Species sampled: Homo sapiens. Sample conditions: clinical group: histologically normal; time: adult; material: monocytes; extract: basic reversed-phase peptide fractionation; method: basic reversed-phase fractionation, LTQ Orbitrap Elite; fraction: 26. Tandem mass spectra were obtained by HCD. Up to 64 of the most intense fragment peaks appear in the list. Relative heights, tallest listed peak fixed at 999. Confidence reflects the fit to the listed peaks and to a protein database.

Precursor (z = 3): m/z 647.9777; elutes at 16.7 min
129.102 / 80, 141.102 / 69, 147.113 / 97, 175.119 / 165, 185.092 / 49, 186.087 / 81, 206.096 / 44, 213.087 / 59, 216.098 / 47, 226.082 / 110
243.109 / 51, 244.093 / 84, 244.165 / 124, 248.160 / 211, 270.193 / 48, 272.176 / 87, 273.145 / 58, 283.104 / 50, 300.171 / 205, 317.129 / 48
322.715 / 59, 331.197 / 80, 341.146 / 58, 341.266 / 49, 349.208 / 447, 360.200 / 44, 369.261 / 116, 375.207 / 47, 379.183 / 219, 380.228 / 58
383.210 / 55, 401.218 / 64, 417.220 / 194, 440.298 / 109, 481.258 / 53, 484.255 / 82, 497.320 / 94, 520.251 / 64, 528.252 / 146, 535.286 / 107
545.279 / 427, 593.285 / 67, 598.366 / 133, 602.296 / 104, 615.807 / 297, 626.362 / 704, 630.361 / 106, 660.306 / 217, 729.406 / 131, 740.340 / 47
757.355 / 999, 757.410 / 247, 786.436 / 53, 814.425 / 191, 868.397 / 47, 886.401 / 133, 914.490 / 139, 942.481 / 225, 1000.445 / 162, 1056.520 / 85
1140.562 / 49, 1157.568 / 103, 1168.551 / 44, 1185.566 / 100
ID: RLVAGEMGQNEPDQGGQR
Probability: 0.99
Modifications: none; Elemental formula: C77H128N28O29S; Theoretical neutral mass: 1940.9123 Da; Cleavages seen: 15 of 17; Source protein: 3-hydroxyacyl-CoA dehydrogenase type-2 (HSD17B10, Q99714); Residues: 130-147; Measured neutral mass: 1940.911 Da; Stretches of unproven order: R1-L2, G16-Q17
Peak labels:
y1: 175.12
int. PD-28: 185.09
int. GQ: 186.09
int. PD: 213.09
int. NE-28: 216.10
int. NE-18: 226.08
int. QN: 243.11
int. NE: 244.09
b2: 270.19
y5^2: 273.15
int. MGQ: 317.13
int. NEP: 341.15
a3: 341.27
y3: 360.20
b3: 369.26
y7^2: 379.18
y4: 417.22
b4: 440.30
b5: 497.32
b10-17^2: 520.25
y5-17: 528.25
y5: 545.28
b11^2: 593.29
a6: 598.37
b6: 626.36
y6: 660.31
a7: 729.41
y7: 757.36
b7: 757.41
b8: 814.43
y8-18: 868.40
y8: 886.40
a9: 914.49
b9: 942.48
y9: 1000.45
b10: 1056.52
a11: 1157.57
b11-17: 1168.55
b11: 1185.57